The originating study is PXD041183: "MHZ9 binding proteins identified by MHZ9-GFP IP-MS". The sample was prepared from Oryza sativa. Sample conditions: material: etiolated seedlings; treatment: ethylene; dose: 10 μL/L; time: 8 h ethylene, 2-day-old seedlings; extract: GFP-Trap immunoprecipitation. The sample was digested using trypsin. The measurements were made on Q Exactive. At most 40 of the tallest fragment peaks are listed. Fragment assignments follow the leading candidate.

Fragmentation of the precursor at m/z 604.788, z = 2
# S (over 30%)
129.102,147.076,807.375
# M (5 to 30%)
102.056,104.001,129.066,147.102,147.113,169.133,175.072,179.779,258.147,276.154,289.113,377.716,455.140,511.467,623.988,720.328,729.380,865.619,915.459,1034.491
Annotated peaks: {"147.113": "y1 +K", "276.154": "y2 +E", "720.328": "y6", "807.375": "y7 +S", "1034.491": "y10 +GGL", "175.072": "b2 +SS", "289.113": "b4 +GG", "129.102": "y1-18", "258.147": "y2-18", "147.076": "a2", "102.056": "immonium E"}
Suggested sequence: SSGGLSESDIEK, high, 99%
PTMs: none
Calculated mass: 1207.5568 Da
Matched intensity: 65%
Bonds covered: 6 of 11
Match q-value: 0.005
Neutral mass: 1207.561 Da
Stretches of unproven order: E7-I10